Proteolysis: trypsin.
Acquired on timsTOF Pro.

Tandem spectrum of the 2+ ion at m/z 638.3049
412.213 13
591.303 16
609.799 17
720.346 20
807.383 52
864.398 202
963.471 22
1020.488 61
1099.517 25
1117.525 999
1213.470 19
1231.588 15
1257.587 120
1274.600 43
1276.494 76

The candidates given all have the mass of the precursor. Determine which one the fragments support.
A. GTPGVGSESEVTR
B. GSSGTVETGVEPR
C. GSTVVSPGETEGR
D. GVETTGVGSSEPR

Which one? A, GTPGVGSESEVTR. Per candidate, the matched b and y ions number 8 for A, 1 for B, 1 for C and 1 for D.

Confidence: 99%
Ions assigned:
ion	m/z
y11	1117.525
y8	864.398
y10	1020.488
y7	807.383
y11-H2O	1099.517
y9	963.471
y6	720.346
y12^2	609.799
y5	591.303
b5	412.213